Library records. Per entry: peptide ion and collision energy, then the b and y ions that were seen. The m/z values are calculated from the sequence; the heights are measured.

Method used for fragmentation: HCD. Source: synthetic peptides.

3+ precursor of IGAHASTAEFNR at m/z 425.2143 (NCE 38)
171.113 6 b2
175.119 74 y1
190.108 3 b4^2
218.619 3 y3^2
225.627 1 b5^2
242.150 1 b3
269.143 1 b6^2
289.162 41 y2
369.182 1 y6^2
379.209 19 b4
436.230 100 y3
450.246 17 b5
516.747 7 y9^2
537.278 6 b6
552.265 2 y10^2
565.273 50 y4
580.776 1 y11^2
636.310 25 y5
638.326 6 b7
709.363 2 b8
737.358 11 y6
824.390 34 y7
838.405 1 b9
895.427 37 y8
1032.486 1 y9

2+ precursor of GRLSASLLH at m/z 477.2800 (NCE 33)
156.077 100 y1
214.130 1 b2
269.161 9 y2
286.661 1 b6^2
327.214 1 b3
343.203 1 b7^2
382.245 1 y3
399.745 1 b8^2
414.246 1 b4
448.769 1 y8^2
469.277 1 y4
485.283 1 b5
540.314 1 y5
572.315 11 b6
627.346 1 y6
685.399 29 b7
740.430 1 y7
798.483 31 b8

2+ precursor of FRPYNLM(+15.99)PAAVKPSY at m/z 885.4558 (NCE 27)
182.081 1 y1
269.113 10 y2
304.177 10 b2
366.166 100 y3
469.731 9 b7^2
494.261 31 y4
518.258 3 b8^2
553.776 13 b9^2
564.293 1 b4
589.295 22 b10^2
593.329 4 y5
638.829 7 b11^2
664.366 2 y6
678.336 2 b5
702.876 4 b12^2
733.871 1 y13^2
751.403 14 b13^2
791.420 5 b6
794.919 6 b14^2
811.922 1 y14^2
832.456 8 y8
938.455 25 b7
979.492 1 y9
1092.576 1 y10
1106.545 6 b9
1177.582 18 b10
1276.651 43 b11
1404.746 35 b12
1466.735 3 y13

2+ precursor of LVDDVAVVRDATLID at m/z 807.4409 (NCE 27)
134.045 2 y1
213.160 48 b2
247.129 81 y2
328.187 21 b3
360.213 9 y3
443.214 60 b4
461.261 5 y4
484.282 3 b9^2
541.796 7 b10^2
542.282 31 b5
577.314 15 b11^2
613.319 30 b6
627.838 49 b12^2
684.380 16 b13^2
712.388 18 b7
740.922 4 b14^2
803.426 29 y7
811.456 5 b8
902.494 49 y8
967.557 10 b9
1001.563 36 y9
1072.600 88 y10
1082.584 6 b10
1153.621 23 b11
1171.668 14 y11
1254.669 57 b12
1286.695 10 y12
1367.753 100 b13
1401.722 40 y13
1500.790 1 y14

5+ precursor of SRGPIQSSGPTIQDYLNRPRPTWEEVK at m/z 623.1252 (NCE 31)
147.113 40 y1
199.611 12 b4^2
244.140 6 b2
246.181 52 y2
256.153 8 b5^2
301.162 20 b3
320.182 19 b6^2
363.698 11 b7^2
375.224 3 y3
398.215 11 b4
407.214 2 b8^2
435.725 3 b9^2
511.299 100 b5
563.302 14 y13^3
571.304 6 y9^2
601.644 4 y14^3
639.357 33 b6
644.331 27 y15^3
682.025 22 y16^3
690.346 2 y5
706.376 3 y11^2
715.708 29 y17^3
726.389 10 b7
742.058 3 b20^3
748.059 88 y18^3
767.066 73 y19^3
796.077 30 y20^3
813.421 22 b8
825.087 48 y21^3
844.449 14 y13^2
867.773 2 y22^3
870.443 13 b9
901.963 6 y14^2
965.992 11 y15^2
967.496 2 b10
1022.534 5 y16^2
1073.058 6 y17^2
1121.584 4 y18^2
1150.095 3 y19^2

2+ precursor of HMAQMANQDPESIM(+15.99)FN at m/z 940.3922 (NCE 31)
133.061 8 y1
269.107 16 b2
280.129 21 y2
340.144 7 b3
427.165 31 y3
468.202 15 b4
514.208 4 b9^2
562.734 4 b10^2
599.243 20 b5
627.281 6 y5
670.280 25 b6
670.772 3 b12^2
784.323 14 b7
853.376 17 y7
912.381 22 b8
1027.408 100 b9
1096.462 2 y9
1253.504 17 b11
1340.536 14 b12
1453.620 13 b13
1600.655 3 b14